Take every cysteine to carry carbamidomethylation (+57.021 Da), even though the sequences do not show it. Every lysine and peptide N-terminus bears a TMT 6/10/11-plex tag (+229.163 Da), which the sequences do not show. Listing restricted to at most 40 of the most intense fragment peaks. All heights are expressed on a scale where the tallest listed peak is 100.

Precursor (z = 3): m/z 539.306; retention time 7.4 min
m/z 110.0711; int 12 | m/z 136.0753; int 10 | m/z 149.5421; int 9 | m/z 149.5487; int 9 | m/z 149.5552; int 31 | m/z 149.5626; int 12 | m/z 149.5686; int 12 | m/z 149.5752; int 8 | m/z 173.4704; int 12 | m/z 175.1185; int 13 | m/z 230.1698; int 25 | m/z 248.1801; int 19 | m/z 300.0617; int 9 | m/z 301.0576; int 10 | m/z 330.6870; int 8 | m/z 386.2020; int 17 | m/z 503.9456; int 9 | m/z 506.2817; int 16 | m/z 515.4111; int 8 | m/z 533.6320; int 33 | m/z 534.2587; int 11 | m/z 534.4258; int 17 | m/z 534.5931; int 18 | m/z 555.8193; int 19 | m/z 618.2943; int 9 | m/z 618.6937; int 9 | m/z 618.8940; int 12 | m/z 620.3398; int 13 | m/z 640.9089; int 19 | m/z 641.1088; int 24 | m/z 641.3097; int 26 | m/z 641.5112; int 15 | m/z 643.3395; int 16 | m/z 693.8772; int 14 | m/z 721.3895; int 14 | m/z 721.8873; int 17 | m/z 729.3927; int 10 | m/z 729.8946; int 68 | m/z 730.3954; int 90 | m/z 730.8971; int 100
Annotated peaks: parent-NH3+++ 533.6320, cleaved tag 230.1698, y7++ 555.8193, b4++ 386.2020, b2 506.2817, b3 643.3395, y1 175.1185, y8++ 620.3398, immonium H 110.0711, b7-NH3++ 534.2587
Leading candidate: FEHQAQNKR
Estimated probability: 99%
PTMs: only the fixed ones
Monoisotopic mass: 1614.8996 Da
Share of listed intensity explained: 22%
Bond coverage: 5 of 8
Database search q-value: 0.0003
Measured neutral mass: 1614.896 Da
Stretches of unproven order: A5-K8

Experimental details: Sample origin: Thermochaetoides thermophila. Sample details: strain: CGMCC 3.17990; material: mycelium; medium: CCM medium; time: 3 days growth; temperature: 30, 50 and 55 °C mixed in one TMT set; fraction: 13. enzyme=trypsin. Instrument and fragmentation method: Q Exactive Plus, HCD.